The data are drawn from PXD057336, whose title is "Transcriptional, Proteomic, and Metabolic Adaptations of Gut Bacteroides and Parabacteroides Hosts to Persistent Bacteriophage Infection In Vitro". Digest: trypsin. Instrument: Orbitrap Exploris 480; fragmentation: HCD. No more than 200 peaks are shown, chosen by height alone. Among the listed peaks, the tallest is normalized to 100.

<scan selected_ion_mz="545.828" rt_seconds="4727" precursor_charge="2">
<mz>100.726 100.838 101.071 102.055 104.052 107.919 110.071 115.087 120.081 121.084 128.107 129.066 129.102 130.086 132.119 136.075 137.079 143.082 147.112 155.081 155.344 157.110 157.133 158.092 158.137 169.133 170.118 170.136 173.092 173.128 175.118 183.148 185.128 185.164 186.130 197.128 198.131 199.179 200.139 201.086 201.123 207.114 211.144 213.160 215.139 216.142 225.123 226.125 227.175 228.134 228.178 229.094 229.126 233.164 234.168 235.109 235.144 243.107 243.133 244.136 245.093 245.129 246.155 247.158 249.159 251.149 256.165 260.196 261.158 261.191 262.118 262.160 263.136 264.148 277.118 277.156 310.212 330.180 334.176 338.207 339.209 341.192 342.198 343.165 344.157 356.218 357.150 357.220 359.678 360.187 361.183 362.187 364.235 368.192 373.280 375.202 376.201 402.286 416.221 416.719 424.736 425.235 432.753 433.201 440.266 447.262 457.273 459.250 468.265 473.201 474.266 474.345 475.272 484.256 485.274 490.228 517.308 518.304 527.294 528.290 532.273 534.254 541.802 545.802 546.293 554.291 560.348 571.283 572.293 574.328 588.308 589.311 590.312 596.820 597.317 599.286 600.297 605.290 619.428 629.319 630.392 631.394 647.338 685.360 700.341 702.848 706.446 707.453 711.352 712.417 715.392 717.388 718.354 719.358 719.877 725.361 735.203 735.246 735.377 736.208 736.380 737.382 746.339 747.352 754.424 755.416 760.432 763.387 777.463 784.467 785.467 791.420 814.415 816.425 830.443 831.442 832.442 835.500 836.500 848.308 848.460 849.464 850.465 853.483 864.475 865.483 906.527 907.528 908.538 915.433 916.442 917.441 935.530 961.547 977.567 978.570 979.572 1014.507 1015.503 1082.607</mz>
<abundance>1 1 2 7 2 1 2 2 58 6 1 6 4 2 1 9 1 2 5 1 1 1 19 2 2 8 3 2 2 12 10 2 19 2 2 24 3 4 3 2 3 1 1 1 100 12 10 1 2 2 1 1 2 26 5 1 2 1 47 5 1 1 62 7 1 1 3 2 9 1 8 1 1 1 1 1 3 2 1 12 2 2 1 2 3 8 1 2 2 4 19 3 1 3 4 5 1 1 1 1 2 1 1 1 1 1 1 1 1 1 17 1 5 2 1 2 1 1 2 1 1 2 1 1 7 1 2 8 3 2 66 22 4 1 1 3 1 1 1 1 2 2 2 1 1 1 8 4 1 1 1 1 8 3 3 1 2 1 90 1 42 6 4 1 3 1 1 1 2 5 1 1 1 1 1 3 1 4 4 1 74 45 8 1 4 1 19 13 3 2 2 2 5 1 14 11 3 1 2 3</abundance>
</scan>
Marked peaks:
120.081 imm. F
906.527 y8
157.133 a2
185.128 b2
977.567 y9
907.528 y8 13C
978.570 y9 13C
706.446 y6
102.055 imm. E
121.084 imm. F 13C
147.112 y1
129.102 y1-H2O
373.280 y3
707.453 y6 13C
256.165 b3
310.212 y5^2+
908.538 y8 13C2
979.572 y9 13C2
186.130 b2 13C
158.137 a2 13C
130.086 y1-NH3
260.196 y2
Matches:
1. IAAESFVLLK	99%
Modifications: none; Chemical formula: C52H87N11O14; Calculated mass: 1089.6434 Da; Bonds covered: 8 of 9; Measured neutral mass: 1089.641 Da
Apparently also in the isolation window: EILFNIDAR (2+), giving y1 175.118, b2 243.133, y2 246.155, b3 356.218, y3 361.183, y4 474.266, y5 588.308, y6 735.377, y7 848.460, y8 961.547